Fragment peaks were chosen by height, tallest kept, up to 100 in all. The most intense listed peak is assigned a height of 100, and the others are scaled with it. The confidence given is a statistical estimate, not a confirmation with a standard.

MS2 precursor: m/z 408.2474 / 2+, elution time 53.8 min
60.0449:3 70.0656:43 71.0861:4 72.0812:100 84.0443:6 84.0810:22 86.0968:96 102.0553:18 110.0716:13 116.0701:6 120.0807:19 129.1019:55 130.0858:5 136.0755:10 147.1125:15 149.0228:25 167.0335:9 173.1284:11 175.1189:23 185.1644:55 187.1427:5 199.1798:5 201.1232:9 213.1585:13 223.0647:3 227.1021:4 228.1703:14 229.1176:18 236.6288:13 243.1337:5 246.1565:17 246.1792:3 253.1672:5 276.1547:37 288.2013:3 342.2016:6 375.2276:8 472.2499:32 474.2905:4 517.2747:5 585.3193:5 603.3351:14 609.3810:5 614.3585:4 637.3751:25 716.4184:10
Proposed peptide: VIEVVEK (60%); or VIELVDK (35%)
Different peptides fit this precursor.
Neutral mass: 814.480 Da
Explained peaks (best match):
Imm-V	72.08
Imm-E-H2O	84.04
Imm-K-NH3	84.08
Imm-L/I	86.10
Imm-E	102.06
y1-H2O	129.10
y1-NH3	130.09
y1	147.11
a2	185.16
internal EV-CO	201.12
b2	213.16
internal EV	229.12
internal IE	243.13
y2	276.15
b3	342.20
y3	375.23
y4	474.29
y5-H2O	585.32
y5	603.34
y6	716.42

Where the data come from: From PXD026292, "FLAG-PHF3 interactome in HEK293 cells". Taxon: Homo sapiens. Enzyme: trypsin. Mass spectrometer Q Exactive, fragmentation HCD.